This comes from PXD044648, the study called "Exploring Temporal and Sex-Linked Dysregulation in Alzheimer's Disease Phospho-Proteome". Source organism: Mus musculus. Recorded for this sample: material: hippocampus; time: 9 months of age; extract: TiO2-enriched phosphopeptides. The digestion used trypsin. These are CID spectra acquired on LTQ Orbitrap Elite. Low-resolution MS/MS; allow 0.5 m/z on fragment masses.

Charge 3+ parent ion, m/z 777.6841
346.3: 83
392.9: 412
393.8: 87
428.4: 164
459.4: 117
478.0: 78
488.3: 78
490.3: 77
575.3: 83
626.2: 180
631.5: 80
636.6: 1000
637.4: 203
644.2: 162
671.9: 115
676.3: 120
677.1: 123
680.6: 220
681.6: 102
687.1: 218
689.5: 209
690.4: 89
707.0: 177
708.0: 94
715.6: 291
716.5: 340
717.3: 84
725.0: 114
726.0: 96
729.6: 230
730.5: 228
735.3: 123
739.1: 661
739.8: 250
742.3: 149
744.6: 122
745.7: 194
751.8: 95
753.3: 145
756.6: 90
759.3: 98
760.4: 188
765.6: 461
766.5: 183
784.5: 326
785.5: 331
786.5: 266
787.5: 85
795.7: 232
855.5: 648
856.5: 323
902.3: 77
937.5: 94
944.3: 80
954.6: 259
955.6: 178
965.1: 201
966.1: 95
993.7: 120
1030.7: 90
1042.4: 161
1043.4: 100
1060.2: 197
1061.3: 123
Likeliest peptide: GDVMS[Phospho]TAC[Carbamidomethyl]GTPGYVAPEVLAQK
How sure: toss-up, 55%
Other possibilities: GDVMST[Phospho]AC[Carbamidomethyl]GTPGYVAPEVLAQK [toss-up, 40%]
The peaks do not settle the modification site.
Protein match: Calcium/calmodulin-dependent protein kinase type 1D (Camk1d, Q8BW96); Observed mass: 2330.030 Da
Marked peaks (first sequence): 346.3 = y3; 459.4 = y4; 784.5 = y7; 392.9 = y7++; 855.5 = y8; 428.4 = y8++; 954.6 = y9; 478.0 = y9++; 636.6 = y12++; 687.1 = y13++; 715.6 = y14++; 795.7 = y15++; 965.1 = y18++; 1030.7 = y19++; 742.3 = b7; 902.3 = b8; 739.1 = b14++; 644.2 = b7-H3PO4; 765.6 = b15-H2O++; 944.3 = b19-H3PO4++; 856.5 = y8 isotope; 955.6 = y9 isotope